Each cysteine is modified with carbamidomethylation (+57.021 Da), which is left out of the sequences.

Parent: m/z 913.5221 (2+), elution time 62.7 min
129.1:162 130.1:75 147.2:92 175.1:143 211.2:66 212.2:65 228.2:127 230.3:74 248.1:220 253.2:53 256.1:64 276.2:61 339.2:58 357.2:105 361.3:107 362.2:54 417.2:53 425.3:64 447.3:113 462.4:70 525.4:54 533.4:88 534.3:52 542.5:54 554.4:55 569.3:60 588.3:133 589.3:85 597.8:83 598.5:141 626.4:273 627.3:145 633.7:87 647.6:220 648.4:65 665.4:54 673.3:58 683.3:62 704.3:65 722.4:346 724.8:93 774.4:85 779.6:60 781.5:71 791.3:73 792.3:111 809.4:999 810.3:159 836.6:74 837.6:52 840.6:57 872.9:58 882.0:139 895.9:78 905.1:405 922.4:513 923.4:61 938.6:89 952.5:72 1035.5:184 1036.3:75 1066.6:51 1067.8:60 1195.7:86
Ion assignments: 147.2 -> y1 +K, 248.1 -> y2 +T, 361.3 -> y3 +L, 462.4 -> y4 +T, 533.4 -> y5 +A, 626.4 -> b5, 836.6 -> b7 +PL, 1066.6 -> b9 +TE, 597.8 -> b10++ +Q, 647.6 -> b11++ +V, 129.1 -> y1-H2O, 230.3 -> y2-H2O, 253.2 -> b2-NH3, 598.5 -> a5, 627.3 -> b5 isotope, 837.6 -> b7 isotope
Sequence: IREQVPLTEQVATLTK (confident, 99%)
PTMs: none
Chemical formula: C80H140N22O26
Error: -0.7 ppm
Backbone bonds with an ion: 9 of 15
Organism: Salmonella phage
Residues the ladder does not order: I1-V5, P6-L7, T8-E9

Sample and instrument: Taxon: Salmonella phage SPN3US. Recorded for this sample: material: cells; medium: M9CA medium with glucose. Protease for the digest: trypsin. MS instrument: Orbitrap Fusion Lumos. Fragment masses are of low resolution, good to about 0.5 m/z.